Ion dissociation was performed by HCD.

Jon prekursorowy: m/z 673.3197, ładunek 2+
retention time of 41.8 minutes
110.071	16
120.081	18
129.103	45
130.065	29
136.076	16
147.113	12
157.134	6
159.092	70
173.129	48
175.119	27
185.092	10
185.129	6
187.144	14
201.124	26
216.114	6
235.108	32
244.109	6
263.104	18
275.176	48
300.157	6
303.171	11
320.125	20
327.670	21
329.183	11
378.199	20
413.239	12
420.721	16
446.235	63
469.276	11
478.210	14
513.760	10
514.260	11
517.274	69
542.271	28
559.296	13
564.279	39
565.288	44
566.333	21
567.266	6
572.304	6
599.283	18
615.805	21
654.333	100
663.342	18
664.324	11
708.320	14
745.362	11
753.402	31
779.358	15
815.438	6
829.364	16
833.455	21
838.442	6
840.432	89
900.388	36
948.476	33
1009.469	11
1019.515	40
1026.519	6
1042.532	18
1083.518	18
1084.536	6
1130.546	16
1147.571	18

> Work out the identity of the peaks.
{"y(1)": 175.119, "y(4)": 446.235, "y(5)": 517.274, "y(6)": 654.333, "y(6)(2+)": 327.670, "y(7)": 753.402, "y(8)": 840.432, "y(8)(2+)": 420.721, "y(9)": 1026.519, "y(9)(2+)": 513.760, "y(10)(2+)": 542.271, "y(11)(2+)": 615.805, "b(2)": 263.104, "b(3)": 320.125, "b(7)": 829.364, "a(2)": 235.108, "int. PS": 185.092, "int. GW-CO": 216.114, "int. GW": 244.109, "int. FGWS": 478.210, "Imm-H": 110.071, "Imm-F": 120.081, "Imm-W": 159.092, "y(9)(2+) M+1": 514.260}

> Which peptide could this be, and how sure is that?
DFGWSVHAPSSR
Confidence: very high
Lower-ranked matches: none close

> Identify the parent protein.
Aurora kinase A (AURKA, O14965), residues 274 to 285.

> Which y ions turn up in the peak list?
y1, y4, y5, y6, y7, y8, y9, y10 and y11.

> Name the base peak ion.
That peak, m/z 654.333, is y(6): the last 6 residues (HAPSSR), charge 1+.

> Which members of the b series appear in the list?
b2, b3 and b7.